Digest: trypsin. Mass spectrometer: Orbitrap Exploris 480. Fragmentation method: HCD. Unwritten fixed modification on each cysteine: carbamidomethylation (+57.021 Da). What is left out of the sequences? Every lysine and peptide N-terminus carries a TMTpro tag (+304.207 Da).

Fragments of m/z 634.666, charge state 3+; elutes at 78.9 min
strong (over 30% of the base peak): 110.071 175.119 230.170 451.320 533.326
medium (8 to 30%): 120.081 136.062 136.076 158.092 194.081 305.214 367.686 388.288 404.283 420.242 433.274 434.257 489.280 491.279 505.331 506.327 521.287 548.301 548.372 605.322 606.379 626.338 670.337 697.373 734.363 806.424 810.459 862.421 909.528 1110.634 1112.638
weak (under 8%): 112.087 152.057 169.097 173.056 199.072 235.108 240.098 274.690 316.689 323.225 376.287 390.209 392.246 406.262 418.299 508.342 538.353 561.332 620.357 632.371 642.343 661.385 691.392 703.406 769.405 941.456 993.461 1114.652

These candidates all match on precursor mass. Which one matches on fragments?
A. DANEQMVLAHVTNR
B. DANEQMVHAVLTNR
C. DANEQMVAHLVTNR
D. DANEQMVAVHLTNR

Option A. Matched b and y fragment ions: 13 for A, 10 for B, 11 for C and 10 for D.

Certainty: confident
Fragment matches: 110.071: Imm-H, 112.087: Imm-R-17, 158.092: y1-17, 175.119: y1, 305.214: intact tag, 390.209: y3, 392.246: a1, 420.242: b1, 489.280: y4, 491.279: b2, 605.322: b3, 626.338: y5, 697.373: y6, 734.363: b4, 810.459: y7, 862.421: b5, 909.528: y8, 993.461: b6